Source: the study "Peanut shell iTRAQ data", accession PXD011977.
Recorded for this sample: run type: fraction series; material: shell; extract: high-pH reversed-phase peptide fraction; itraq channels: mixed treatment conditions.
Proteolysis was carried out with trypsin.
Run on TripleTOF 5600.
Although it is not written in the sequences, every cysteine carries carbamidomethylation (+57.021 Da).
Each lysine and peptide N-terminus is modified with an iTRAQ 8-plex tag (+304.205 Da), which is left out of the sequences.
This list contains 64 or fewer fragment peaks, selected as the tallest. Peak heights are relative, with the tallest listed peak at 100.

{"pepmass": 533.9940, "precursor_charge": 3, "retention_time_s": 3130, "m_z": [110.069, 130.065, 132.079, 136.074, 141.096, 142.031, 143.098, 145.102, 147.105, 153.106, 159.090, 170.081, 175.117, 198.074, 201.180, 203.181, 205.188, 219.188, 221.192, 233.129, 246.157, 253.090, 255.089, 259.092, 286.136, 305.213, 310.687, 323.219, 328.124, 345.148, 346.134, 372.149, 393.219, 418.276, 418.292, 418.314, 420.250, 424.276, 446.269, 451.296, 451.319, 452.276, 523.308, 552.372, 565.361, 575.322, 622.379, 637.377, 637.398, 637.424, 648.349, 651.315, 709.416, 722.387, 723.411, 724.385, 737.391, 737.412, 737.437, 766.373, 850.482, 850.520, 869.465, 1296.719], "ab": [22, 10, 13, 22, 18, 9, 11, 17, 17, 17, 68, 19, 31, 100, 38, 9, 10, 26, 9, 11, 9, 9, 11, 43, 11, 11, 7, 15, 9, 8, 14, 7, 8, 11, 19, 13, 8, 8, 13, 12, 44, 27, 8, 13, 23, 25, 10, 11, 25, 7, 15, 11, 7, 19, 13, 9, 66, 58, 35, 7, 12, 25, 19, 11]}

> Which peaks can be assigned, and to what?
451.319 is y(1); 637.398 is y(2); 452.276 is b(1); 565.361 is b(2); 622.379 is b(3); 737.412 is b(4); 850.482 is b(5); 310.687 is y(2)-NH3++; 424.276 is a(1); 709.416 is a(4); 286.136 is int. LGD; 159.090 is W immonium; 305.213 is tag ion

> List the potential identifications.
FLGDIIWK
Assignment confidence: confident, 99%
Runners-up: none close

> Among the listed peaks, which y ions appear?
y1 and y2.

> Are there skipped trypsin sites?
There are none.

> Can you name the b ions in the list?
b1, b2, b3, b4 and b5.